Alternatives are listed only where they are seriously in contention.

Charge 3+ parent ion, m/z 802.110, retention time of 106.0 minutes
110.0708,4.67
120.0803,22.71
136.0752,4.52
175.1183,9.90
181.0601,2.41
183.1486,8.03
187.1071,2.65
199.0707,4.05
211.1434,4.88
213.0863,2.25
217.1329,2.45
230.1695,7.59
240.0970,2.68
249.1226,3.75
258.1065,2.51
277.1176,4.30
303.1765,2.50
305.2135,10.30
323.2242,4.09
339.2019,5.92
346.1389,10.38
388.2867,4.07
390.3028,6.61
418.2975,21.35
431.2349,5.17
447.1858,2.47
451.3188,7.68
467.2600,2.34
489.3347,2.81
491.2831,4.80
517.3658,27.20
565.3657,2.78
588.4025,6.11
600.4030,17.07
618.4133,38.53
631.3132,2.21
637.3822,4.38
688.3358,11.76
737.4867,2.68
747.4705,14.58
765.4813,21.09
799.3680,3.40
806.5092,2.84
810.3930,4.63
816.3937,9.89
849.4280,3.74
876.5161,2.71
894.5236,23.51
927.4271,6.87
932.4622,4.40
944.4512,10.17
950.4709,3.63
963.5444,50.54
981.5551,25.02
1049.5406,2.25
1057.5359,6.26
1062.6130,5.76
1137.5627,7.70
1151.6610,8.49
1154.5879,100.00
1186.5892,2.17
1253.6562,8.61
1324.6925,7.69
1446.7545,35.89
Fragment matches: 175.1183 -> y1 +R, 303.1765 -> y2 +Q, 431.2349 -> y3 +Q, 631.3132 -> y5 +AE, 688.3358 -> y6 +G, 816.3937 -> y7 +Q, 944.4512 -> y8 +Q, 1057.5359 -> y9 +L, 1154.5879 -> y10 +P, 1253.6562 -> y11 +V, 1324.6925 -> y12 +A, 418.2975 -> b1 +(tmtpro)-L, 517.3658 -> b2 +V, 618.4133 -> b3 +T, 765.4813 -> b4 +F, 894.5236 -> b5 +E, 981.5551 -> b6 +S, 1151.6610 -> b8 +VA, 799.3680 -> y7-NH3, 927.4271 -> y8-NH3, 1137.5627 -> y10-NH3, 600.4030 -> b3-H2O, 747.4705 -> b4-H2O, 876.5161 -> b5-H2O, 963.5444 -> b6-H2O, 1062.6130 -> b7-H2O, 390.3028 -> a1, 737.4867 -> a4, 183.1486 -> internal PL-CO, 187.1071 -> internal SV, 211.1434 -> internal PL, 240.0970 -> internal EQ-H2O, 249.1226 -> internal TF, 258.1065 -> internal EQ, 277.1176 -> internal FE, 339.2019 -> internal PLQ, 467.2600 -> internal PLQQ, 120.0803 -> Imm-F, 305.2135 -> tag ion
Possible peptides:
* (tmtpro)-LVTFESVAVPLQQGAEQQR - near certain, 99%
Chemical formula: C100[13C]7H175N27[15N]2O33
Theoretical neutral mass: 2403.3083 Da
Explained intensity: 79%
Bonds covered: 17 of 18
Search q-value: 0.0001
Protein match: Protein transport protein Sec31A (Sec31a, Q3UPL0)
Protein's organism: Mus musculus
Measured neutral mass: 2403.308 Da

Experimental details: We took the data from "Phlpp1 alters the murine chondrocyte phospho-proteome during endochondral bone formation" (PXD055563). The biological source of the sample is Mus musculus. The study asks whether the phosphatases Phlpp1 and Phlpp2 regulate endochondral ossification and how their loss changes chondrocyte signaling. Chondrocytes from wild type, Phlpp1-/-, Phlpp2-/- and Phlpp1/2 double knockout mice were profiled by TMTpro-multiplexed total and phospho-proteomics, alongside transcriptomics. Experimental condition: material: chondrocytes; extract: total protein (unenriched); fraction: 11. The protein sample was treated with trypsin for digestion. The data come from Orbitrap Fusion Lumos.